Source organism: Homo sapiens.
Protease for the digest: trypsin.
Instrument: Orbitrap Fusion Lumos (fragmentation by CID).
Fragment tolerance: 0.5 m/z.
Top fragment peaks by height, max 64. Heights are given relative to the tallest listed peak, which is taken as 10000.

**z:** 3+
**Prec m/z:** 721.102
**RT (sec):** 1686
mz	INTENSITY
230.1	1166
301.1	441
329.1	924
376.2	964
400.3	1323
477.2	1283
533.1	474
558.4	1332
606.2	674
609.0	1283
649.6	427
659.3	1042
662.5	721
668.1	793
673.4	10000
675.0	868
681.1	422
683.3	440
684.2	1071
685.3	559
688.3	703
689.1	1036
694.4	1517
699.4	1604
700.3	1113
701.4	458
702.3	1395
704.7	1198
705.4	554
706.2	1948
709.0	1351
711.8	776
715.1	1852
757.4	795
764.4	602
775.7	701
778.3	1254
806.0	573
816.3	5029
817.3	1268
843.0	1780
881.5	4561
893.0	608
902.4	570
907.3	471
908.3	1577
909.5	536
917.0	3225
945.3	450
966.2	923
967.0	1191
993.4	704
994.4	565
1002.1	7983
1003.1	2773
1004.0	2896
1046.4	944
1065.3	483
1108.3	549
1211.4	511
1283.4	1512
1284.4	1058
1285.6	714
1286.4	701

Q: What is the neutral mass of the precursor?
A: Neutral mass: 2160.284 Da; formula: (m/z − 1.00728) × 3.

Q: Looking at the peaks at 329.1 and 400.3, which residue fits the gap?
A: A residue mass of 71.0, that of alanine (A), matches the observed gap of 71.2.

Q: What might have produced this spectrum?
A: [TMT6plex]-VAPNFK[TMT6plex]TEPIETK[TMT6plex]
How sure: 99%
Other contenders: n/a

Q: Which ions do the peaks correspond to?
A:
y1 376.2
y2 477.2
y3 606.2
y5 816.3
y6 945.3
y7 1046.4
y11^2 881.5
y12^2 917.0
b1 329.1
b2 400.3
b6^2 558.4
b7^2 609.0
b8^2 673.4
b10^2 778.3
b11^2 843.0
a1 301.1
y8^2 or y4-17 702.3
parent-18^3 715.1
y5 13C 817.3

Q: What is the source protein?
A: Remodeling and spacing factor 1 (RSF1, Q96T23), residues 451 to 463.

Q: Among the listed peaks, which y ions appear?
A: y1, y2, y3, y5, y6, y7, y11 and y12.